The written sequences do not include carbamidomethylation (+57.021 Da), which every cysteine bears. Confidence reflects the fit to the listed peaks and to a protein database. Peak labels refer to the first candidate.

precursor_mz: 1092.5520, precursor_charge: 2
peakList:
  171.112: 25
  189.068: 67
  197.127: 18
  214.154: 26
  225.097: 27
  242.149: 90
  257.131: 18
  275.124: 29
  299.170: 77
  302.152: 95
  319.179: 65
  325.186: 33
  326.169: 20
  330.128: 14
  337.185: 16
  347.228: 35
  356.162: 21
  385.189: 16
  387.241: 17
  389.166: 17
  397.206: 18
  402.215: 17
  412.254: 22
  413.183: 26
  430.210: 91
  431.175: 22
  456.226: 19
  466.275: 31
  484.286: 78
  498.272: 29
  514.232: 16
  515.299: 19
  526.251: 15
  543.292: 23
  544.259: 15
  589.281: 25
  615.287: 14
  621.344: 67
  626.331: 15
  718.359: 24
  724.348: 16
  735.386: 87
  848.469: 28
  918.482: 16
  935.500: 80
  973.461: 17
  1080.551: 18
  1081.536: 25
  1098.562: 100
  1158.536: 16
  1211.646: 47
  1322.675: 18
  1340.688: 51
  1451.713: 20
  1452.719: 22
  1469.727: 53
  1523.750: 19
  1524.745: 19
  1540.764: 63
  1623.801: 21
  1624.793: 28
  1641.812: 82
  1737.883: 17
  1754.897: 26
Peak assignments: 171.112: int(GL); 189.068: b2; 214.154: int(LQ-CO); 225.097: int(HS); 242.149: int(LQ); 275.124: int(HH); 299.170: int(GLQ); 302.152: b3; 330.128: int(AEE); 347.228: y3; 389.166: int(NHH); 402.215: a4; 412.254: int(GLQL); 413.183: b4-NH3; 430.210: b4; 431.175: int(TAEE); 466.275: y4-H2O; 484.286: y4; 515.299: a5; 543.292: b5; 621.344: y5; 626.331: b6-H2O; 718.359: y6-NH3; 735.386: y6; 848.469: y7; 918.482: y8-NH3; 935.500: y8; 973.461: b9; 1080.551: y9-H2O; 1081.536: y9-NH3; 1098.562: y9; 1211.646: y10; 1322.675: y11-H2O; 1340.688: y11; 1451.713: y12-H2O; 1452.719: y12-H2O M+1; 1469.727: y12; 1523.750: y13-NH3; 1524.745: y13-NH3 M+1; 1540.764: y13; 1623.801: y14-H2O; 1624.793: y14-NH3; 1641.812: y14; 1737.883: y15-NH3; 1754.897: y15
Match: MGLQLTAEEIYSINHHSLK
Assignment confidence: 0.99
Chemical formula: C96H154N26O30S; Monoisotopic mass: 2183.1045 Da; Precursor error: -6.9 ppm; Intensity explained: 81%; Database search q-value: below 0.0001; Protein's organism: Flavobacterium johnsoniae

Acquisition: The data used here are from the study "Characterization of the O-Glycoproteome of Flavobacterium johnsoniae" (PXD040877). Taxonomy: Flavobacterium johnsoniae UW101. Cleaved with trypsin. Note that the instrument was Orbitrap Fusion Lumos.